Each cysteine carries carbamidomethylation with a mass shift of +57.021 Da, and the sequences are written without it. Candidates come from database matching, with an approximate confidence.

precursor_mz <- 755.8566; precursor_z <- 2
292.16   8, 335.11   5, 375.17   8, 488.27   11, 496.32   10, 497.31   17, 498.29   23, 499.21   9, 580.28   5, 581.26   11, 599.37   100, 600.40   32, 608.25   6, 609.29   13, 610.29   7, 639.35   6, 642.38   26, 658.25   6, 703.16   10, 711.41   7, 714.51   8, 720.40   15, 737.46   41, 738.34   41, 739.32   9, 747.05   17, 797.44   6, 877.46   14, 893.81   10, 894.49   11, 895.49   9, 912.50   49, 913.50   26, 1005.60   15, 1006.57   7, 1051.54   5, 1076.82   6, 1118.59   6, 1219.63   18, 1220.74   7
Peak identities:
y_5+: 599.37
b_7+: 912.50
y_5+ isotope: 600.40
b_7+ isotope: 913.50
y_10+: 1219.63
prec-H2O++: 747.05
y_8+: 1005.60
y_7+: 877.46
b_7-H2O+: 894.49
y_5-H2O+: 581.26
b_4-H2O+: 488.27
b_2+: 292.16
b_3-H2O+: 375.17
y_6+: 714.51
y_10+ isotope: 1220.74
y_8+ isotope: 1006.57
b_6+: 797.44
y_9+: 1118.59
Likeliest peptide: YQTIQYDPPET[Formyl]K, probability 85%
Chemical formula: C68H99N15O24 | Calculated monoisotopic mass: 1509.6987 Da | Precursor error: -0.1 ppm | Intensity explained: 55% | Precursor neutral mass: 1509.699 Da | Stretches of unproven order: Y1-Q2, P8-K12

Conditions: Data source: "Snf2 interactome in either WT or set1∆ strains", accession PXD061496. Sample: Saccharomyces cerevisiae. Experimental condition: material: Snf2-GFP affinity purification; extract: GFP nanobody pull-down, in-gel trypsin digest. The peptides come from proteins digested with trypsin. The experiment used Orbitrap Fusion as its mass spectrometer. Low-resolution MS/MS; allow 0.5 m/z on fragment masses.